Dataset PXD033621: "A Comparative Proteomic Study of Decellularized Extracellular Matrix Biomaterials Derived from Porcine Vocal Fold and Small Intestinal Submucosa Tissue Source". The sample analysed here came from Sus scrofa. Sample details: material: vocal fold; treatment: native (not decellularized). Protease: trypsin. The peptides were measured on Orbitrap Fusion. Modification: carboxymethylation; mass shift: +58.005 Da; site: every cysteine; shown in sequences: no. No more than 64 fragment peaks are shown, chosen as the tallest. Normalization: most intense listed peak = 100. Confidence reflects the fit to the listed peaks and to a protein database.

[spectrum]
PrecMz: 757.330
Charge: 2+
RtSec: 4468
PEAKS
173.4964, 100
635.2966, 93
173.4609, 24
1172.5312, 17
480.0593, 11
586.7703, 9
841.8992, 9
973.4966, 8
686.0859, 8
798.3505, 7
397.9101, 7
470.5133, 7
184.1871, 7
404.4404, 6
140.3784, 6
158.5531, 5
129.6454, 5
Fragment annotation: 635.2966 (b5)
Putative IDs:
1. GLFCREDQM(ox)QGR | 0.60
2. another sequence or form | 0.40